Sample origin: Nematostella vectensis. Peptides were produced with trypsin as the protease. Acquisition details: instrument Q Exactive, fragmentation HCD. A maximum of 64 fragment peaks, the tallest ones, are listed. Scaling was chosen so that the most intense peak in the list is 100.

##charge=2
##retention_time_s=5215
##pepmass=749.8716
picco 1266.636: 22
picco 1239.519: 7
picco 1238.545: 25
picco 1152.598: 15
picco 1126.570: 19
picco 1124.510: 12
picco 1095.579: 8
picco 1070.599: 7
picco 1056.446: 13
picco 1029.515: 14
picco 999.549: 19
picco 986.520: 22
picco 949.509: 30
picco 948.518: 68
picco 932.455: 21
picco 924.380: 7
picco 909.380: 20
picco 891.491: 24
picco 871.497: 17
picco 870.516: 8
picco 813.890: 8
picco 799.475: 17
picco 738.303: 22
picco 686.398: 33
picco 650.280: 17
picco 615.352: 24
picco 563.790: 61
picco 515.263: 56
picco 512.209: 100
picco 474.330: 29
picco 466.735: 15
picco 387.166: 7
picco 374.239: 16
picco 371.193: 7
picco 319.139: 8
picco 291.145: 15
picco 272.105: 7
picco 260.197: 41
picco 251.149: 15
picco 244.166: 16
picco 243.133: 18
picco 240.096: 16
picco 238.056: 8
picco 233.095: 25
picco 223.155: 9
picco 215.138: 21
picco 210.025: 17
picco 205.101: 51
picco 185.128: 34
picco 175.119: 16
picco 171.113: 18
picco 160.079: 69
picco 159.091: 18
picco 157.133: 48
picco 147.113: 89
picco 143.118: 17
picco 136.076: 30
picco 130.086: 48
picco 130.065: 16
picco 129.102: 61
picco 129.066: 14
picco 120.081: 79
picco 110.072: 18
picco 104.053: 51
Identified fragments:
147.113,y1
260.197,y2
474.330,y4
891.491,y8
948.518,y9
1095.579,y10
1152.598,y11
1266.636,y13
233.095,b2
129.102,y1-H2O
130.086,y1-NH3
272.105,b3-H2O
205.101,a2
319.139,internal GGGF
104.053,imm. M
120.081,imm. F
Match: MTGGGFGGC[+57.0215]TVTLLK (firm)
Modifications: carbamidomethylation on C9
Precursor mass error: -2.2 ppm
Intensity explained: 37%
Bond coverage: 8 of 14
Source protein: Galactokinase (NEMVEDRAFT_v1g124869, A7SNG6)
Position in protein: 323-337
Taxon: Nematostella vectensis
Stretches of unproven order: M1-T2, G8-V11, T12-L13